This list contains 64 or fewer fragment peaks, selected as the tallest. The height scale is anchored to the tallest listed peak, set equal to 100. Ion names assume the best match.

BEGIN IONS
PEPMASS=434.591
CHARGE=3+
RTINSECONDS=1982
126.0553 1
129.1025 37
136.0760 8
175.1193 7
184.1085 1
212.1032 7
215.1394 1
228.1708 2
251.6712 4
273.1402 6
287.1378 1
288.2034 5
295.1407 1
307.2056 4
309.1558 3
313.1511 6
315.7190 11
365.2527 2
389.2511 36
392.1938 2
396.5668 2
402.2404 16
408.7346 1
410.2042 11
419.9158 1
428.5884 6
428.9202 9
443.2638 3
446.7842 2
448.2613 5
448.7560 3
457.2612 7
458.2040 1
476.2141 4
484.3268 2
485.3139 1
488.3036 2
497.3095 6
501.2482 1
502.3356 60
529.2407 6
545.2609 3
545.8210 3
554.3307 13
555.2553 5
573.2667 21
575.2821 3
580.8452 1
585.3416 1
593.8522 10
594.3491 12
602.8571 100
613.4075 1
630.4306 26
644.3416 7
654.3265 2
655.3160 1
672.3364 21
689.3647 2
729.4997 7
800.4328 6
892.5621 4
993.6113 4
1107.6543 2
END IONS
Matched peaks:
  175.1193 y1
  288.2034 y2
  389.2511 y3
  502.3356 y4
  251.6712 y4^2+
  630.4306 y5
  315.7190 y5^2+
  729.4997 y6
  365.2527 y6^2+
  892.5621 y7
  446.7842 y7^2+
  993.6113 y8
  497.3095 y8^2+
  1107.6543 y9
  554.3307 y9^2+
  602.8571 y10^2+
  402.2404 y10^3+
  309.1558 b3
  410.2042 b4
  573.2667 b5
  672.3364 b6
  800.4328 b7
  457.2612 b8^2+
  484.3268 y4-H2O
  485.3139 y4-NH3
  613.4075 y5-NH3
  307.2056 y5-NH3^2+
  488.3036 y8-H2O^2+
  545.8210 y9-NH3^2+
  593.8522 y10-H2O^2+
  594.3491 y10-NH3^2+
  392.1938 b4-H2O
  555.2553 b5-H2O
  654.3265 b6-H2O
  655.3160 b6-NH3
  644.3416 a6
  428.5884 prec-H2O^3+
  428.9202 prec-NH3^3+
  184.1085 internal PN-CO
  212.1032 internal PN
  215.1394 internal LT
  228.1708 internal VK
  295.1407 internal PNT-H2O
  313.1511 internal PNT
  476.2141 internal PNTY
  575.2821 internal PNTYV
  136.0760 imm. Y
Shortlist:
1) PPNTYVKLTLR [99%]
Mods: none; Chemical formula: C60H100N16O16; Calculated monoisotopic mass: 1300.7503 Da; Precursor neutral mass: 1300.751 Da

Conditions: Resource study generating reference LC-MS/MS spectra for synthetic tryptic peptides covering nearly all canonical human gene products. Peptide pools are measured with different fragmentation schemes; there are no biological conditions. Conditions of this sample: run type: standard. The fragmentation method was HCD. Material: synthetic peptides.